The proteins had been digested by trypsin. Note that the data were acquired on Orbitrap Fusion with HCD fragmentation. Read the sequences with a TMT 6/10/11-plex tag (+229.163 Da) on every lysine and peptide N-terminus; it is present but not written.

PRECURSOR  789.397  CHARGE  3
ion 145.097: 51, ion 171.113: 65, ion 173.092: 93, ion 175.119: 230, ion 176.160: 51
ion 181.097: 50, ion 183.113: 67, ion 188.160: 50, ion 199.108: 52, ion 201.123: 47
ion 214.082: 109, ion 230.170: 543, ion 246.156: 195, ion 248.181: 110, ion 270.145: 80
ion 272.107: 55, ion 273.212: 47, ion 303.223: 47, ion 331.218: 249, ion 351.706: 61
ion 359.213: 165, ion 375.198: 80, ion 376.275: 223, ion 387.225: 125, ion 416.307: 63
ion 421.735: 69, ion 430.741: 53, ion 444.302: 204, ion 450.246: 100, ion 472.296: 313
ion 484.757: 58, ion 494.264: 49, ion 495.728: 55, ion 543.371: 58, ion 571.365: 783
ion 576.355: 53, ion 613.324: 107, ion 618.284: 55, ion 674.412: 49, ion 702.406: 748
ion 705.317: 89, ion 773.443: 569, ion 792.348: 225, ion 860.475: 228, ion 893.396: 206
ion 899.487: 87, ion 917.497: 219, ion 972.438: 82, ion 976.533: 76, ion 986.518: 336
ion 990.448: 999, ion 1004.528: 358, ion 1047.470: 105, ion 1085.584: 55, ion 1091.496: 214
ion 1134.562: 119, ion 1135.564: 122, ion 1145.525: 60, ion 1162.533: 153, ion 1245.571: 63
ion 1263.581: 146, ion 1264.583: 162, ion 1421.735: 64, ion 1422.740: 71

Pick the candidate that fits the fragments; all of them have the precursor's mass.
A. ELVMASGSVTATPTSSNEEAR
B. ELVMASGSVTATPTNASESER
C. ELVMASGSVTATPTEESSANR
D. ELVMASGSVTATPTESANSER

A fits best.

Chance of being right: 99%
Peak assignments:
- internal-TA-CO, 145.097
- internal-TP-CO, 171.113
- internal-TA, 173.092
- y1, 175.119
- internal-TP-H2O, 181.097
- internal-VT-H2O, 183.113
- internal-TP, 199.108
- internal-VT, 201.123
- intact tag, 230.170
- y2, 246.156
- internal-ATP, 270.145
- a1, 331.218
- b1, 359.213
- y3, 375.198
- a2, 444.302
- b2, 472.296
- y9 2+, 495.728
- a3, 543.371
- b3, 571.365
- y5, 618.284
- a4, 674.412
- b4, 702.406
- y6, 705.317
- b5, 773.443
- y7, 792.348
- b6, 860.475
- y8, 893.396
- b7-H2O, 899.487
- b7, 917.497
- y9-H2O, 972.438
- a8, 976.533
- b8-H2O, 986.518
- y9, 990.448
- b8, 1004.528
- b9-H2O, 1085.584
- y10, 1091.496
- y11, 1162.533
- y12-H2O, 1245.571
- y12, 1263.581
- y12 isotope, 1264.583